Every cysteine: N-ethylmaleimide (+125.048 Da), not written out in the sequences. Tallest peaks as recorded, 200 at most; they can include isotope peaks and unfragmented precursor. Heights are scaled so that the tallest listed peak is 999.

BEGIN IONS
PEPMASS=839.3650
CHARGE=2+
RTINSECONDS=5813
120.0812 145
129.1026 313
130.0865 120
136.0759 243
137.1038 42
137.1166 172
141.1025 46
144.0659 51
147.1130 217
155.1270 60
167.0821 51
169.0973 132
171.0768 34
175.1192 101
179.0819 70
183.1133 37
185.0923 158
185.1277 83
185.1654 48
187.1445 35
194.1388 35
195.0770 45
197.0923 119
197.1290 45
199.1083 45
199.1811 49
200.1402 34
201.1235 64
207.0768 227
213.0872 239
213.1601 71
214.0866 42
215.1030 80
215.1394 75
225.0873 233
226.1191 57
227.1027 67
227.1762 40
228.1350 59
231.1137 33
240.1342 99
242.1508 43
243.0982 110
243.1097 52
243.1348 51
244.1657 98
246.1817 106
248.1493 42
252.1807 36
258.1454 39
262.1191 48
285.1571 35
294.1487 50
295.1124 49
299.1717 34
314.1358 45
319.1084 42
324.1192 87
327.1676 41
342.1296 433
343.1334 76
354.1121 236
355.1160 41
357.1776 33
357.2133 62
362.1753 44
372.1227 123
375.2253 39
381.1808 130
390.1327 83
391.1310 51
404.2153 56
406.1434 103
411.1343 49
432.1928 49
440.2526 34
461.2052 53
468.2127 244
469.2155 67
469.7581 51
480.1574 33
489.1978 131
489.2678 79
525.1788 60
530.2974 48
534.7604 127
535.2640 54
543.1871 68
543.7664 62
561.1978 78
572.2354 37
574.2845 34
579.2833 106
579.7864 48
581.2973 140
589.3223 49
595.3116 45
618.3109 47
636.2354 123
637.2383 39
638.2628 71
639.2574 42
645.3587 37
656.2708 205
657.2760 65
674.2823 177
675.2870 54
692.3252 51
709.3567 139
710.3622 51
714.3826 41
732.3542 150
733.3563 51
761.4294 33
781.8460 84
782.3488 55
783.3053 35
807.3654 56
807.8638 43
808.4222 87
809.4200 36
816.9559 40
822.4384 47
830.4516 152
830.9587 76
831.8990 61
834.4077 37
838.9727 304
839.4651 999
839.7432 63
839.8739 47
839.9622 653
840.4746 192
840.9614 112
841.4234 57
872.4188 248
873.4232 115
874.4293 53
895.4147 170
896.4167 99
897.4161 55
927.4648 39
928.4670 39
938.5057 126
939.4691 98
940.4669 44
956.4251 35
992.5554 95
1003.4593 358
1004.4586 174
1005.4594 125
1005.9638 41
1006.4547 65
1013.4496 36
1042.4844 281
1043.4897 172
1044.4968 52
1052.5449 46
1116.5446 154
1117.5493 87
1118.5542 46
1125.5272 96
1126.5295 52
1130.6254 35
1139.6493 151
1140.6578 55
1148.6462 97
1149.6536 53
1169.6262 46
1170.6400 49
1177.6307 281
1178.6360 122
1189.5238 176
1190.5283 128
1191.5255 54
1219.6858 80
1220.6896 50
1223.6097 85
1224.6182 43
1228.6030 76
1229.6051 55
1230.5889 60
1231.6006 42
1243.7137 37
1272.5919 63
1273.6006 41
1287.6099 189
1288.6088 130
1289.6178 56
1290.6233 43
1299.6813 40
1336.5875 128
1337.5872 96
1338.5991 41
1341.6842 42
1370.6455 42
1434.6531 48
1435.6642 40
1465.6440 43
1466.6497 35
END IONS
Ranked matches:
1. DPEFM(+15.99)FYNENEVK (99%)
Molecular formula: C75H104N16O26S; Calculated monoisotopic mass: 1676.7028 Da; Share of listed intensity explained: 27%; Bonds covered: 12 of 12
Fragment annotation:
120.0812: imm F
129.1026: y1-18
130.0865: y1-17
136.0759: imm Y
147.1130: y1
185.0923: a2
195.0770: b2-18
213.0872: b2
246.1817: y2
314.1358: a3
324.1192: b3-18
342.1296: b3
343.1334: b3 M+1
357.2133: y3-18
375.2253: y3
461.2052: a4
489.1978: b4
489.2678: y4
572.2354: b5-64
618.3109: y5
636.2354: b5
637.2383: b5 M+1
732.3542: y6
733.3563: y6 M+1
781.8460: y12^2
782.3488: y12^2 M+1
783.3053: b6
807.3654: precursor-64^2
807.8638: precursor-64^2 M+1
895.4147: y7
896.4167: y7 M+1
897.4161: y7 M+2
1042.4844: y8
1043.4897: y8 M+1
1044.4968: y8 M+2
1125.5272: y9-64
1126.5295: y9-64 M+1
1189.5238: y9
1190.5283: y9 M+1
1191.5255: y9 M+2
1272.5919: y10-64
1273.6006: y10-64 M+1
1336.5875: y10
1337.5872: y10 M+1
1338.5991: y10 M+2
1465.6440: y11
1466.6497: y11 M+1

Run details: The sample is from Drosophila melanogaster. The study asks how the E3 ubiquitin ligase Hakai contributes to the m6A mRNA methyltransferase complex in Drosophila S2R+ cells. Proteome analyses compared Hakai-depleted cells with lacZ dsRNA control cells using SILAC forward and reverse label swaps, and label-free proteomes were acquired for control knockdowns. Recorded for this sample: strain: S2R+; material: cells; silac mix: Hakai knockdown (heavy) vs lacZ control knockdown (light), forward. Proteolytic enzyme: trypsin. The instrument was Q Exactive Plus, and the fragmentation method was HCD.